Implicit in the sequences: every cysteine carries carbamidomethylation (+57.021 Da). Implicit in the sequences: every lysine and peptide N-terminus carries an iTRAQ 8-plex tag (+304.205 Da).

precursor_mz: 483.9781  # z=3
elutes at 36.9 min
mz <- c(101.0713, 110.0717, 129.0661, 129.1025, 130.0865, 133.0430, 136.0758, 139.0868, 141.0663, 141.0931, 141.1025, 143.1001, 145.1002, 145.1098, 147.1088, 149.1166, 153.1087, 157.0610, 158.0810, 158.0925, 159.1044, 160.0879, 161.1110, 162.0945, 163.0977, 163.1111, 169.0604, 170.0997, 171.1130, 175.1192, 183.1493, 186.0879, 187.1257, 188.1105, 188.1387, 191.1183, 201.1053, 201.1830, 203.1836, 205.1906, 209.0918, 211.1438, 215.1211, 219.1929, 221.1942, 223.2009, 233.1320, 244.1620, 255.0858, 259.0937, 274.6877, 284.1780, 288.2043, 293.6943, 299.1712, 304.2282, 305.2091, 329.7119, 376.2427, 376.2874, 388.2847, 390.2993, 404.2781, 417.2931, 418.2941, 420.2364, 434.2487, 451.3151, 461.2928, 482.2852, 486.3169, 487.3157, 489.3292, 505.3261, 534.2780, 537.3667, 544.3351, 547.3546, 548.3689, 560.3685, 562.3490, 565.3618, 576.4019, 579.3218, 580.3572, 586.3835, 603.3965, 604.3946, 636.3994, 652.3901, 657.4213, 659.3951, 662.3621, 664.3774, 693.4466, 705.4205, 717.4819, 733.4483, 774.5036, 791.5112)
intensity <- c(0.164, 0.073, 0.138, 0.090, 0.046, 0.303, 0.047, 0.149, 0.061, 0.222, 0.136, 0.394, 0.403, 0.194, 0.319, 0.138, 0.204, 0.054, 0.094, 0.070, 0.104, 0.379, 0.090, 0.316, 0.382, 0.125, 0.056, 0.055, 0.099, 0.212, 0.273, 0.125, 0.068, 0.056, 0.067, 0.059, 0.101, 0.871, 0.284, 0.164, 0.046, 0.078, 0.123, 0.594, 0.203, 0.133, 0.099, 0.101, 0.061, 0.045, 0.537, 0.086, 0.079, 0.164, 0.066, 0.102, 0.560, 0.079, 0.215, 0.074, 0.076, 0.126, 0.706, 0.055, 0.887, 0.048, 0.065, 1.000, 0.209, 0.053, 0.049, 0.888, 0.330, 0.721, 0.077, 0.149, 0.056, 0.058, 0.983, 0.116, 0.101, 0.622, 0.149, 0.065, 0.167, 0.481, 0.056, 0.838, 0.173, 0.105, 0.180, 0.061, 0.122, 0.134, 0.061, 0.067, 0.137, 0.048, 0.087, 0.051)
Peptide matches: {"VTVLGQPK": 0.99}
Molecular formula: C52[13C]14H116N16[15N]2O17
Calculated monoisotopic mass: 1448.9176 Da
Mass error: -3.5 ppm
Share of listed intensity explained: 36%
Observed mass: 1448.912 Da
Stretches of unproven order: none
Identified fragments:
y1	451.3151
y2	548.3689
y2²⁺	274.6877
y4	733.4483
b1	404.2781
b2	505.3261
b3	604.3946
b4	717.4819
b5	774.5036
y3-NH3	659.3951
b2-H2O	487.3157
b3-H2O	586.3835
a1	376.2874
a3	576.4019
internal-LGQ	299.1712
immonium Q	101.0713
cleaved tag	305.2091

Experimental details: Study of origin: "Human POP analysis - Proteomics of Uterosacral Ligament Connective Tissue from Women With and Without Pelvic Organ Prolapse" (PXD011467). Sample from Homo sapiens. Sample details: material: uterosacral ligament connective tissue. Protease: trypsin. Acquired on Q Exactive.